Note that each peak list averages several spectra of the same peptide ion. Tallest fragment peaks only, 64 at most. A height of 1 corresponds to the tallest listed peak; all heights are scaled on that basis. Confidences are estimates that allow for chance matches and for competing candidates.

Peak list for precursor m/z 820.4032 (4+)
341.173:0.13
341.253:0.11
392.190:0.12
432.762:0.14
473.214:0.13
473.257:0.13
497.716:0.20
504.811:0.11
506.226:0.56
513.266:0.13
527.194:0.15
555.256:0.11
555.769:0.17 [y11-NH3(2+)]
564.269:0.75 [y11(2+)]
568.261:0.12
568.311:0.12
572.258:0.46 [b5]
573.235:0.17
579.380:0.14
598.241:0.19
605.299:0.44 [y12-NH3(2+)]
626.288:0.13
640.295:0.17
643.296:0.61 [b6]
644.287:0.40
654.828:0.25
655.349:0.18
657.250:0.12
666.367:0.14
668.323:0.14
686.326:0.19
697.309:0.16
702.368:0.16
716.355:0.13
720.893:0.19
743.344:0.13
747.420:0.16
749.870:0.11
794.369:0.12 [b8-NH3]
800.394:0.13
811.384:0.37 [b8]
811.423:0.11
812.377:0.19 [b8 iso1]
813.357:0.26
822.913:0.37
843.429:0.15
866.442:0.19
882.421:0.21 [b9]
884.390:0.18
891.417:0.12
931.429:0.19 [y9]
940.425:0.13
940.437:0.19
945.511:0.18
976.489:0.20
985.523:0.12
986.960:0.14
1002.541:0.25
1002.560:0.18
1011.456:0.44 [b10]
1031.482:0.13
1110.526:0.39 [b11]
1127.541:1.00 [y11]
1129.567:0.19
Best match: VSEQQAPAAEVVVEGSEAAAEVPVESEEAAAPK
Certainty: probable, 90%
Modifications: none; Formula: C139H224N36O55; Calculated mass: 3277.5838 Da

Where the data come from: The sample was sourced from Zea mays. Precursor fragmentation: CID.